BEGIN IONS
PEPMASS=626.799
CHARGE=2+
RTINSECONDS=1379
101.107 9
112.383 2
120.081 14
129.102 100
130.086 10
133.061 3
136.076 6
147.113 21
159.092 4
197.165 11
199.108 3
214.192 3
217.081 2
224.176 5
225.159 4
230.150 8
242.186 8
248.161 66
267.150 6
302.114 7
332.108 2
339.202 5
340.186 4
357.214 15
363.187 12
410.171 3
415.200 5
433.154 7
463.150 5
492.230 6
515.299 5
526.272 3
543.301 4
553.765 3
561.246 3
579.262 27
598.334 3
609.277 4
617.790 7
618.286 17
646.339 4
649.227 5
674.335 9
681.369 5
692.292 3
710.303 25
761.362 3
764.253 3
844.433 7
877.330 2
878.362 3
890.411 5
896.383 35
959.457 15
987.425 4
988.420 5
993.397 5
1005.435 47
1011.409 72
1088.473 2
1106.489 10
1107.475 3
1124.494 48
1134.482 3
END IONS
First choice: KLDWMSEDTK (0.99)
PTMs: none | Formula: C54H85N13O19S | Intensity explained: 86% | Bond coverage: 9 of 9 | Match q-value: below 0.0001 | Organism: Cellulophaga lytica | Measured neutral mass: 1251.583 Da | Order not fixed by the main ion series: none
Peaks accounted for: 129.102 y1-H2O | 1011.409 y8 | 248.161 y2 | 1124.494 y9 | 1005.435 b8 | 896.383 y7 | 579.262 y5 | 710.303 y6 | 147.113 y1 | 618.286 p-NH3^2 | 357.214 b3 | 363.187 y3 | 1106.489 b9 | 130.086 y1-NH3 | 101.107 a1 | 674.335 b5 | 242.186 b2 | 230.150 y2-H2O | 302.114 internal DW | 617.790 p-H2O^2 | 433.154 internal DWM | 492.230 y4 | 224.176 b2-H2O | 890.411 b7 | 993.397 y8-H2O | 339.202 b3-H2O | 415.200 internal LDW | 463.150 internal MSED | 988.420 b8-H2O 13C | 340.186 b3-NH3 | 159.092 Imm-W | 987.425 b8-H2O | 225.159 b2-NH3 | 646.339 a5 | 761.362 b6 | 1107.475 y9-NH3 | 561.246 y5-H2O | 692.292 y6-H2O | 214.192 a2 | 526.272 b4-NH3 | 1088.473 b9-H2O | 217.081 internal SE | 332.108 internal SED

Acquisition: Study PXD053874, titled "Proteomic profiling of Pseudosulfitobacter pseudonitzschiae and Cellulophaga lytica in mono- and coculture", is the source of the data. The study covers Cellulophaga lytica and Pseudosulfitobacter pseudonitzschiae. The sample: material: cells from agar colonies; medium: RMAR agar (1.2% agar). Cleavage enzyme: trypsin. Run on Orbitrap Exploris 480, fragmented with HCD.